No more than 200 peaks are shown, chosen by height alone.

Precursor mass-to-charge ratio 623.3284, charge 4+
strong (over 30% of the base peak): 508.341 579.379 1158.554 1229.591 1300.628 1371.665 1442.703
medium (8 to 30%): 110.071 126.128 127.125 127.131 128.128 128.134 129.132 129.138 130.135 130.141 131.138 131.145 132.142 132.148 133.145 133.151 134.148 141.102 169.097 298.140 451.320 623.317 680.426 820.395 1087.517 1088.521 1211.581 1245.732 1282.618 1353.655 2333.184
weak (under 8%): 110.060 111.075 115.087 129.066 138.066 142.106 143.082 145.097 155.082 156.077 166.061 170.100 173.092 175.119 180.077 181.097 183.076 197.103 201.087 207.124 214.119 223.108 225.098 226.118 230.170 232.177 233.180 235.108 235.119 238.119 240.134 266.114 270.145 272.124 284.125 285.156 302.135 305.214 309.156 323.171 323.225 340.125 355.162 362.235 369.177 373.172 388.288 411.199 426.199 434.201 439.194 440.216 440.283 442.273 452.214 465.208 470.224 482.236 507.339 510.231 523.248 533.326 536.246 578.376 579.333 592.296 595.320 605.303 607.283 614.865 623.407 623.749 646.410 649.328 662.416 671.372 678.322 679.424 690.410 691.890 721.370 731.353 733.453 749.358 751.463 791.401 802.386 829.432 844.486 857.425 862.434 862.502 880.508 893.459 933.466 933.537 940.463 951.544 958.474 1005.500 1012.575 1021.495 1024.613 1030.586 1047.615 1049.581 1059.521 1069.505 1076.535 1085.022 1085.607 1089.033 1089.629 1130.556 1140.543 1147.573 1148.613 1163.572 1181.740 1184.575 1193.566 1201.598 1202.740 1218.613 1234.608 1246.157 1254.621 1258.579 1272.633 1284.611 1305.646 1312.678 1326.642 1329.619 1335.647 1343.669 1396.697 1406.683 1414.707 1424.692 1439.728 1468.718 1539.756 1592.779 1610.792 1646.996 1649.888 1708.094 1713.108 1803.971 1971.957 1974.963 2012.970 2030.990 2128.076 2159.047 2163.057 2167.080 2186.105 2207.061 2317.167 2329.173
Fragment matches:
451.320 y1+
508.341 y2+
579.379 y3+
680.426 y4+
751.463 y5+
880.508 y6+
951.544 y7+
225.098 b2+
340.125 b3+
439.194 b4+
510.231 b5+
857.425 b8+
958.474 b9+
1087.517 b10+
1158.554 b11+
1229.591 b12+
1300.628 b13+
1371.665 b14+
1442.703 b15+
1539.756 b16+
1610.792 b17+
662.416 y4-H2O+
733.453 y5-H2O+
862.502 y6-H2O+
933.537 y7-H2O+
1030.586 y8-H2O+
605.303 b6-H2O+
940.463 b9-H2O+
1069.505 b10-H2O+
1140.543 b11-H2O+
1211.581 b12-H2O+
1282.618 b13-H2O+
1353.655 b14-H2O+
1424.692 b15-H2O+
1592.779 b17-H2O+
197.103 a2+
411.199 a4+
482.236 a5+
829.432 a8+
1059.521 a10+
1130.556 a11+
1201.598 a12+
1272.633 a13+
1343.669 a14+
1414.707 a15+
115.087 AA-CO internal
129.066 AG internal
141.102 AP-CO internal
143.082 AA internal
145.097 AT-CO internal
155.082 AT-H2O internal
169.097 AP internal
173.092 AT internal
183.076 EA-H2O internal
201.087 EA internal
207.124 PH-CO internal
214.119 AAA internal
235.119 PH internal
240.134 AAP internal
272.124 EAA internal
284.125 SDV-H2O internal
285.156 AAAA internal
298.140 PAE internal
302.135 SDV internal
369.177 APAE internal
373.172 SDVA internal
465.208 PHTE internal
470.224 PAEAT internal
536.246 PHTEA internal
607.283 PHTEAA internal
110.071 Imm-H
305.214 intact tag
126.128 tag reporter
127.125 tag reporter
127.131 tag reporter
128.128 tag reporter
128.134 tag reporter
129.132 tag reporter
129.138 tag reporter
130.135 tag reporter
130.141 tag reporter
131.138 tag reporter
131.145 tag reporter
132.142 tag reporter
132.148 tag reporter
133.145 tag reporter
133.151 tag reporter
134.148 tag reporter
111.075 Imm-H M+1
142.106 AP-CO internal M+1
170.100 AP internal M+1
1088.521 b10+ M+1
Assignment: HSDVALPHTEAAAAAPAEATAGK[+304.2071], probability 0.99
PTMs: a TMTpro tag on K23
Calculated monoisotopic mass: 2489.2835 Da
Precursor error: +0.4 ppm
From protein: Regulating synaptic membrane exocytosis protein 1 (Rims1, Q9JIR4)
Protein positions: 412-434
Taxon: Rattus norvegicus
Neutral mass: 2489.284 Da
Order taken from the database: H1-S2, L6-H8

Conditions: The biological material was derived from Rattus norvegicus. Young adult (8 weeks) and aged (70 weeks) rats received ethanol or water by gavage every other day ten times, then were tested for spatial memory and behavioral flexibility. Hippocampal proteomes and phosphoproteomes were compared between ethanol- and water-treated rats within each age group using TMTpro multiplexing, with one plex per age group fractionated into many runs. Sample details: material: hippocampus; time: young adult (8 weeks old at start); tmt mix: ethanol gavage and water gavage rats; fraction: 8. The digest was prepared with trypsin. Instrument for these spectra: Q Exactive HF.